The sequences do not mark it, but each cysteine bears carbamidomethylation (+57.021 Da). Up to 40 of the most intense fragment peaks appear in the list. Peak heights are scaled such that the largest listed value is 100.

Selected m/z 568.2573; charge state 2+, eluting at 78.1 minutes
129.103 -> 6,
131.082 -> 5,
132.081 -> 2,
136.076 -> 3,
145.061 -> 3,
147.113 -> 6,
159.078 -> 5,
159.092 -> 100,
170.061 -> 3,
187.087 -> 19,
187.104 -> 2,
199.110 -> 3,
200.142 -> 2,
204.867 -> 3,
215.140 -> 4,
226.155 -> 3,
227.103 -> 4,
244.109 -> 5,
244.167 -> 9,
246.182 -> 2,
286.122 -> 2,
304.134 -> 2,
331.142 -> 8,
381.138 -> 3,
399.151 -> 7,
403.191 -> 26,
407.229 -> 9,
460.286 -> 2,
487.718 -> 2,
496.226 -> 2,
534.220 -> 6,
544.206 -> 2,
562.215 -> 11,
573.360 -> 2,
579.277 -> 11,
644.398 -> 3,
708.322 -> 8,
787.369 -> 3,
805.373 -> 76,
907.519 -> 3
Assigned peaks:
147.113 → y1 +K
244.167 → y2 +P
407.229 → y3 +Y
579.277 → y5 +GD
708.322 → y6 +E
805.373 → y7 +P
403.191 → y7^2+
496.226 → y8^2+ +W
145.061 → b2 +SG
331.142 → b3 +W
129.103 → y1-H2O
226.155 → y2-H2O
787.369 → y7-H2O
487.718 → y8-NH3^2+
199.110 → internal PE-CO
227.103 → internal PE
244.109 → internal GW
399.151 → internal PEGD
562.215 → internal PEGDY
136.076 → imm. Y
159.092 → imm. W
Sequences that fit:
1. SGWPEGDYPK: 0.99
PTMs: none
Chemical formula: C52H70N12O17
Intensity explained: 81%
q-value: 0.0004
Protein's organism: Homo sapiens
Observed mass: 1134.500 Da
Termini: one end was not made by the enzyme
Residues whose order the peaks leave open: S1-G2, G6-D7

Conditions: The biological source of the sample is Homo sapiens. Proteins were subjected to digestion with trypsin. Precursor fragmentation: HCD.